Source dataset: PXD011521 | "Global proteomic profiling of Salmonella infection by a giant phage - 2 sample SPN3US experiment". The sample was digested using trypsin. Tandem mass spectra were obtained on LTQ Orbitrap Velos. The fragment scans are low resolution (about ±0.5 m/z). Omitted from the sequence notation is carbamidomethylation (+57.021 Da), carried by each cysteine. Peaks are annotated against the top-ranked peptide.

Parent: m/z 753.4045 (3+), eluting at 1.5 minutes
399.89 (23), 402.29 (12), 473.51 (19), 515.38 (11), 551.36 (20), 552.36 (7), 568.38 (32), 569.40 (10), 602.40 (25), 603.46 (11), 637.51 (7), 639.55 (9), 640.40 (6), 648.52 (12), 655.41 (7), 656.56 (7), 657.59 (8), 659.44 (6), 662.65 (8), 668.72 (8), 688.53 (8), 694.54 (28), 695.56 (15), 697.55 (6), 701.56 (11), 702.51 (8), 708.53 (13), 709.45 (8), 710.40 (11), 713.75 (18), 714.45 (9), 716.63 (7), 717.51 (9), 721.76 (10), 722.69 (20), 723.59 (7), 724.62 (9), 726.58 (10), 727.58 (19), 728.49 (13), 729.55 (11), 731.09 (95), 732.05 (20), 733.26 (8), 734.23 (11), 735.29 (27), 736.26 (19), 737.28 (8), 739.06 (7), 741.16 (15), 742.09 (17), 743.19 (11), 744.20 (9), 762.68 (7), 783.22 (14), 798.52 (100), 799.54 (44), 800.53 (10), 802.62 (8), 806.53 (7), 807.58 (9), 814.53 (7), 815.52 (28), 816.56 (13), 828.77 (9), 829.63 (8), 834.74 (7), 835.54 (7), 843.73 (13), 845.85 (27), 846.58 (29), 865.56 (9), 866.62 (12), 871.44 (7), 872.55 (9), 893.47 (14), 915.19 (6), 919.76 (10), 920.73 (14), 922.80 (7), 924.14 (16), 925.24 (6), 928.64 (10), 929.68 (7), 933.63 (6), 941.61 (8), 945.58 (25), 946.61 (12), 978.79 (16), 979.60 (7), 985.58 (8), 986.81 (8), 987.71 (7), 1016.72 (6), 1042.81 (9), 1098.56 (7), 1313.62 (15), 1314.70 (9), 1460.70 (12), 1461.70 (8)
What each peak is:
- y7++, 399.89
- y3, 402.29
- y8++, 473.51
- y4, 515.38
- b6-NH3, 551.36
- b6-NH3 isotope, 552.36
- b6, 568.38
- b6 isotope, 569.40
- y5, 602.40
- y5 isotope, 603.46
- b14-H2O++, 648.52
- b7, 655.41
- b14++, 657.59
- y6, 701.56
- b15++, 731.09
- y7, 798.52
- y15++, 802.62
- b18++, 872.55
- y18-H2O++, 915.19
- y18++, 924.14
- y8, 945.58
- y8 isotope, 946.61
- b20++, 978.79
- b11, 985.58
- b21++, 1042.81
- b12, 1098.56
- b14, 1313.62
- b14 isotope, 1314.70
- b15, 1460.70
- b15 isotope, 1461.70
Likeliest peptide: LNLAGVSGSADLSQFPVSLVQR (firm, 99%)
Calculated monoisotopic mass: 2257.2066 Da | Backbone bonds with an ion: 13 of 21 | Precursor neutral mass: 2257.192 Da